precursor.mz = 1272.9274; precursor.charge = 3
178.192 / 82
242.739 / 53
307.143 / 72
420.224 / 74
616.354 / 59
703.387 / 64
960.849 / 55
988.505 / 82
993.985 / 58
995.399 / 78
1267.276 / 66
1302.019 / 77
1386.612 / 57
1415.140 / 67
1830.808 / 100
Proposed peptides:
* C(+39.99)KESDSPHAVTVYMLEPHSC(+57.02)QYILGVESPVIC(+57.02)K - doubtful, 35%
* another sequence or form - leaning, 65%
Matched peaks: 307.143 (y2), 420.224 (y3), 616.354 (y5), 703.387 (y6), 988.505 (y9), 993.985 (y17^2), 995.399 (b9), 1267.276 (precursor-NH3^3), 1415.140 (b24^2), 1830.808 (b16)

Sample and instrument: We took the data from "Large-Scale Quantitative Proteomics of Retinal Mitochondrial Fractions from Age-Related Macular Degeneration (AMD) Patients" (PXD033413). Organism of origin: Homo sapiens. Sample conditions: material: retinal pigment epithelium, organelle-enriched fraction; clinical group: no AMD (Minnesota Grading System stage 1). Digested with trypsin. Instrument of acquisition: Orbitrap Fusion Lumos.